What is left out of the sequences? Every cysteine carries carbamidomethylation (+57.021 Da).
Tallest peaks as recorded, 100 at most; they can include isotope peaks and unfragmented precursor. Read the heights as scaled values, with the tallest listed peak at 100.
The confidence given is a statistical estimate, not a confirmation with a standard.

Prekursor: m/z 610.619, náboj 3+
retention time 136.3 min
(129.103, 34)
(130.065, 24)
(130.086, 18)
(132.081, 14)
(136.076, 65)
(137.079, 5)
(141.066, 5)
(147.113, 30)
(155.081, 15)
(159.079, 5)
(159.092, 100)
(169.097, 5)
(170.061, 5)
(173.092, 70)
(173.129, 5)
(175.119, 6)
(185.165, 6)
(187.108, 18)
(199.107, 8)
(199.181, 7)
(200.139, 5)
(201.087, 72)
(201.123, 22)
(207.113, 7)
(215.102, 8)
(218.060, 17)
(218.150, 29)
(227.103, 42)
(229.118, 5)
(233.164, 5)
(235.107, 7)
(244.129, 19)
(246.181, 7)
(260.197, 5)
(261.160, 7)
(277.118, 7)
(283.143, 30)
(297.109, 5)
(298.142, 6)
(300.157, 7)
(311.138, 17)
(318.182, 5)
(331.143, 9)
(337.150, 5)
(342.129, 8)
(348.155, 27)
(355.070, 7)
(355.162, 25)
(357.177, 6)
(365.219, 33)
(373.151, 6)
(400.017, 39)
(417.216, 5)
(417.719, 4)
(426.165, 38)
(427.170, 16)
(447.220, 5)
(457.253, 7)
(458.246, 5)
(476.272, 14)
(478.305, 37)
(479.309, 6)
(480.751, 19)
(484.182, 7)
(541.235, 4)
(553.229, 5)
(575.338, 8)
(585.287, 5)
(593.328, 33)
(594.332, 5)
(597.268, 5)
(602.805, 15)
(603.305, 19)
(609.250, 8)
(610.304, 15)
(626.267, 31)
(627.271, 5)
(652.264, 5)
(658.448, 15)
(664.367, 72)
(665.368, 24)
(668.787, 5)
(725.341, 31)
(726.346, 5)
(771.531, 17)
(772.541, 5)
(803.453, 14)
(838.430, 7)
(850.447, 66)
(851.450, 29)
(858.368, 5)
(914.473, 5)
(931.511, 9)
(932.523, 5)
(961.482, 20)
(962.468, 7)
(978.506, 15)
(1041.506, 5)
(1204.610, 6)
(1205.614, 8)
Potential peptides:
1. AEFYDPEQWADLFAK (confidence 99%)
PTMs: none
Monoisotopic mass: 1828.8308 Da
Explained intensity: 68%
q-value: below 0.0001
Observed mass: 1828.835 Da
Order not fixed by the main ion series: A1-E2, Y4-D5, P6-E7
Fragment matches:
y1+	147.113
y2+	218.150
y3+	365.219
y4+	478.305
y5+	593.328
y6+	664.367
y7+	850.447
y8+	978.506
y10+	1204.610
y10++	602.805
b2+	201.087
b3+	348.155
y1-H2O+	129.103
y1-NH3+	130.086
y2-H2O+	200.139
y2-NH3+	201.123
y7-NH3++	417.216
y8-NH3+	961.482
y8-H2O++	480.751
a2+	173.092
internal PE-CO	199.107
internal PE	227.103
internal DL	229.118
internal LF-CO	233.164
internal LF	261.160
internal EF	277.118
internal FY-CO	283.143
internal ADL	300.157
internal FY	311.138
internal PEQ-H2O	337.150
internal DPE	342.129
internal PEQ	355.162
internal WAD	373.151
internal FYD	426.165
imm(Y)	136.076
imm(W)	159.092
imm(Y) M+1	137.079
y7-NH3++ M+1	417.719
internal FYD M+1	427.170
y4+ M+1	479.309
y5+ M+1	594.332
y10++ M+1	603.305
y6+ M+1	665.368
y7+ M+1	851.450
y10+ M+1	1205.614

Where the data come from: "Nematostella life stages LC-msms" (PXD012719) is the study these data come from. The analysed material came from Nematostella vectensis. The sample was digested using trypsin. Fragmentation was carried out by HCD, with Q Exactive as the instrument.